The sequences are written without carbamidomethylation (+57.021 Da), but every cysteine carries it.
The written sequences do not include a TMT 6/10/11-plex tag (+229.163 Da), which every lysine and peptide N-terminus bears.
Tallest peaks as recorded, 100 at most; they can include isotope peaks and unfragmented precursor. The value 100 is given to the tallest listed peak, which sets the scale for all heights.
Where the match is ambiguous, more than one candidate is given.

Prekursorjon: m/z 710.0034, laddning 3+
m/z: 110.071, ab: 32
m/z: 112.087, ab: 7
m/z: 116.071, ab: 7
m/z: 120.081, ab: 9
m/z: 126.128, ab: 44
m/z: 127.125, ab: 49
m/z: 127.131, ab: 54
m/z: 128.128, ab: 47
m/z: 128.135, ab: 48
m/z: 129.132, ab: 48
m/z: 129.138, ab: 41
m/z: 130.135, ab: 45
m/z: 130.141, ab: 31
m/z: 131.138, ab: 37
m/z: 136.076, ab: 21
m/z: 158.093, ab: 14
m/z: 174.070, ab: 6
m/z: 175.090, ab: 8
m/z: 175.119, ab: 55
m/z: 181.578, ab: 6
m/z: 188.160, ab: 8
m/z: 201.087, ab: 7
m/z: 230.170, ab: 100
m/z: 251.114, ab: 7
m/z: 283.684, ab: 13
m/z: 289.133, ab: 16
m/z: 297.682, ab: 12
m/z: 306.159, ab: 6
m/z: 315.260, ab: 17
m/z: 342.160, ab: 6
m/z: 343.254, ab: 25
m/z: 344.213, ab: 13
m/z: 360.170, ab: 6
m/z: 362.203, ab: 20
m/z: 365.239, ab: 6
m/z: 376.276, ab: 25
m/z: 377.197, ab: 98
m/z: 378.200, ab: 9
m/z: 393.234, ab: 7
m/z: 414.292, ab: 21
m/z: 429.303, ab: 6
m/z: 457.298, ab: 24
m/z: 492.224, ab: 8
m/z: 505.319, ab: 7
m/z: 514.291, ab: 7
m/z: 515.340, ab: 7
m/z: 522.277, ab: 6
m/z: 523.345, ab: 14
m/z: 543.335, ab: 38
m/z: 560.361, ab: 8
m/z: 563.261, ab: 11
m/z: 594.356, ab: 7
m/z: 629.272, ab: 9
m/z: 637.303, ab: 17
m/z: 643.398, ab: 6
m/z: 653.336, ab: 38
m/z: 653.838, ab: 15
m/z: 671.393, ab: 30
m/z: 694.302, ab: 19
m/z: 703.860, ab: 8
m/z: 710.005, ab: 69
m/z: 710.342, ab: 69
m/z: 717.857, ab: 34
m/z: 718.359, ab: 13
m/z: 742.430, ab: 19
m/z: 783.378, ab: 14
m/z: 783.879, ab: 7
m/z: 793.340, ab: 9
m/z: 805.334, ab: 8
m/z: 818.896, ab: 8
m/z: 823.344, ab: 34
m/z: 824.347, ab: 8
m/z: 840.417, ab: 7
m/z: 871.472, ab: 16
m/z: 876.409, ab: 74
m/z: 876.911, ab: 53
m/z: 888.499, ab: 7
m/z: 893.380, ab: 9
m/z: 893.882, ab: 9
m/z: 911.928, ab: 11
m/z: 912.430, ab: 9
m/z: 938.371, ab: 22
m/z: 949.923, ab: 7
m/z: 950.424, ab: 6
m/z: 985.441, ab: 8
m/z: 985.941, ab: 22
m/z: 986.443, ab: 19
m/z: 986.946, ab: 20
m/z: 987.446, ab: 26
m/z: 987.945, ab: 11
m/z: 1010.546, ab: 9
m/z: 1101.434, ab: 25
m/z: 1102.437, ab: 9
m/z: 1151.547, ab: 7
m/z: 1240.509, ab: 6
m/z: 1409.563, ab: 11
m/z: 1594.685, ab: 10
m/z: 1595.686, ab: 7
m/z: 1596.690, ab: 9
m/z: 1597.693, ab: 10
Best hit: LAEQAERYDEMADAMR
Posterior probability: 99%
Modified residues: only the fixed ones
Elemental formula: C85[13C]4H143N24[15N]O31S2
Error: -2.1 ppm
Matched intensity: 77%
From protein: 14-3-3 protein I (14-3-3I, C0H4V6)
Residues: 20-35
Species: Plasmodium falciparum
Neutral mass: 2126.988 Da
Order taken from the database: none
Marked peaks: 175.119 y1; 306.159 y2; 377.197 y3; 492.224 y4; 563.261 y5; 694.302 y6; 823.344 y7; 938.371 y8; 1101.434 y9; 629.272 y10^2+; 793.340 y13^2+; 893.380 y15^2+; 343.254 b1; 414.292 b2; 543.335 b3; 671.393 b4; 742.430 b5; 871.472 b6; 514.291 b7^2+; 653.336 b9^2+; 717.857 b10^2+; 783.378 b11^2+; 818.896 b12^2+; 876.409 b13^2+; 911.928 b14^2+; 158.093 y1-NH3; 289.133 y2-NH3; 360.170 y3-NH3; 805.334 y7-H2O; 1240.509 y10-NH3; 1010.546 b7-NH3; 315.260 a1; 515.340 a3; 643.398 a4; 710.005 parent^3+; 201.087 internal AE; 112.087 R-NH3 immonium; 136.076 Y immonium; 230.170 intact tag; 126.128 reporter; 127.125 reporter; 127.131 reporter; 128.128 reporter; 128.135 reporter; 129.132 reporter; 129.138 reporter; 130.135 reporter; 130.141 reporter; 131.138 reporter; 378.200 y3 isotope; 653.838 b9^2+ isotope; 710.342 parent^3+ isotope; 718.359 b10^2+ isotope; 783.879 b11^2+ isotope; 824.347 y7 isotope; 876.911 b13^2+ isotope; 893.882 y15^2+ isotope; 912.430 b14^2+ isotope; 1102.437 y9 isotope

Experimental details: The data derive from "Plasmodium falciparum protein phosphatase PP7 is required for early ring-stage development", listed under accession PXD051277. Taxonomy: Plasmodium falciparum 3D7. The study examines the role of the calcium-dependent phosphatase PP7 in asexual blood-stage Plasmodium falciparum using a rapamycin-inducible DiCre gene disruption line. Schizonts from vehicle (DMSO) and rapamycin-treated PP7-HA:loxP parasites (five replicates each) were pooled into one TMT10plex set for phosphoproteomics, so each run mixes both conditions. Protein digestion was performed with trypsin. These are HCD spectra acquired on Orbitrap Eclipse.